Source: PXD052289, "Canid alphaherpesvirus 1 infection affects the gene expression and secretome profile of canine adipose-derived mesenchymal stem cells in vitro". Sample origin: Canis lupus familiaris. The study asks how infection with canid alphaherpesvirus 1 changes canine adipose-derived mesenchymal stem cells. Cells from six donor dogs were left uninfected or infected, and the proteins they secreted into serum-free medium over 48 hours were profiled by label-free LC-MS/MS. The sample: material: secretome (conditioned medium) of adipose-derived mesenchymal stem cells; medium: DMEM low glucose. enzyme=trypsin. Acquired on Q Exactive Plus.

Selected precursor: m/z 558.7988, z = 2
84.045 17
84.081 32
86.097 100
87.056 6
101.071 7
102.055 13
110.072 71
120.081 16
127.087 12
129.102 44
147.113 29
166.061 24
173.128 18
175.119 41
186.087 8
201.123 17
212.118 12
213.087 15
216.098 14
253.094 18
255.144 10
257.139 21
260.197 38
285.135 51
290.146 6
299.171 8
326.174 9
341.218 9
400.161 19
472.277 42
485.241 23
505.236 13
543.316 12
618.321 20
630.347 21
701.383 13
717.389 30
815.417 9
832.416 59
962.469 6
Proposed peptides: {"LSTNASAPDLK": "99%"}
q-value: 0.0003
Taxon: Canis lupus
Stretches of unproven order: L1-S2, T3-N4, P8-D9
Peak labels:
84.081: immonium K-NH3
86.097: immonium L/I
87.056: immonium N
129.102: y(1)-H2O
147.113: y(1)
173.128: a(2)
201.123: b(2)
260.197: y(2)
472.277: y(4)
543.316: y(5)
630.347: y(6)
701.383: y(7)